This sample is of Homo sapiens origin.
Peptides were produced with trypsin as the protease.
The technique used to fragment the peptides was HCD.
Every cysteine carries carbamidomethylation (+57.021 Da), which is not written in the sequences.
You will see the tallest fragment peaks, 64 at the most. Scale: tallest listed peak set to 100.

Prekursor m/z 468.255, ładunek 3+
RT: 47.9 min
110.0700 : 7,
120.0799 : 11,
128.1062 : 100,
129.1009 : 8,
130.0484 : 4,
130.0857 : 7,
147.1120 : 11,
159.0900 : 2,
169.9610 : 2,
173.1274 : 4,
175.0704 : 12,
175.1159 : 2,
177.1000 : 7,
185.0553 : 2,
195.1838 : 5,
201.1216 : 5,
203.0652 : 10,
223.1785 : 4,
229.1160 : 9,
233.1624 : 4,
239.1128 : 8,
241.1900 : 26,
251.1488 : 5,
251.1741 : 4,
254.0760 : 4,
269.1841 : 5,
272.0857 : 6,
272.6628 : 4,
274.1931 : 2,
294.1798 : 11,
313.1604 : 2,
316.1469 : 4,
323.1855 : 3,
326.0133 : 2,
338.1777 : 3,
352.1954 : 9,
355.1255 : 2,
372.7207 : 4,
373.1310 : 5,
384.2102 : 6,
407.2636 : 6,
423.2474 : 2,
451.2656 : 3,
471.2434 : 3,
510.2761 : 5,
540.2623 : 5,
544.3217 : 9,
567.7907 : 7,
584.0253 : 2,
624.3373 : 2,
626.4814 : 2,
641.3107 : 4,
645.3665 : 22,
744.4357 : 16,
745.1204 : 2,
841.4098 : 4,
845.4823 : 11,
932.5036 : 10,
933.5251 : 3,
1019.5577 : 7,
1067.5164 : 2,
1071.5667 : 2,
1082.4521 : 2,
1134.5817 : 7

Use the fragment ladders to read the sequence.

Precursor (3+) at m/z 468.255: neutral mass 1401.743 Da.

Reading the y ions from the C-terminus, with water plus a proton (19.018) as the start:
y1 147.1120: +128.0942 = K
y2 294.1798: +147.0678 = F
y3 407.2636: +113.0838 = L/I
y4 544.3217: +137.0581 = H
y5 645.3665: +101.0448 = T
y6 744.4357: +99.0692 = V
y7 845.4823: +101.0466 = T
y8 932.5036: +87.0213 = S
y10 1134.5817: +202.0781 = a gap, perhaps A + M, or D + S, or T + T
Last y -> MH+ (whole peptide): 268.17 = an unresolved gap

Here is the b series, read from the N-terminus and starting from a proton (1.007):
b(n) 269.1841: +268.1768 = an unresolved gap
b(n) 384.2102: +115.0261 = D
b(n) 471.2434: +87.0332 = S

Result: (268.1768 Da)DSSTVTHLFK, incomplete where a mass is shown. Any L could be I.

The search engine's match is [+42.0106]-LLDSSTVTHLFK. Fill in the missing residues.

[+42.0106]-LL weighs 268.179, for the gap of 268.1768.
The peptide's calculated mass is 1401.750 Da.

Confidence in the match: confident
Fragment ions:
110.07	immonium H
120.08	immonium F
128.11	a1
129.10	y1-H2O
130.09	y1-NH3
147.11	y1
173.13	internal TV-CO
175.07	internal SS
185.06	internal DS-H2O
201.12	internal TV
203.07	internal DS
229.12	internal LD
239.11	internal TH
241.19	a2
251.15	internal HL
251.17	b2-H2O
269.18	b2
272.66	y4^2+
294.18	y2
316.15	internal LDS
323.19	y5^2+
338.18	internal VTH
352.20	internal THL
372.72	y6^2+
384.21	b3
407.26	y3
423.25	y7^2+
451.27	internal VTHL
471.24	b4
510.28	y9^2+
540.26	b5-H2O
544.32	y4
567.79	y10^2+
624.34	y11^2+
641.31	b6-H2O
645.37	y5
744.44	y6
845.48	y7
932.50	y8
1019.56	y9
1134.58	y10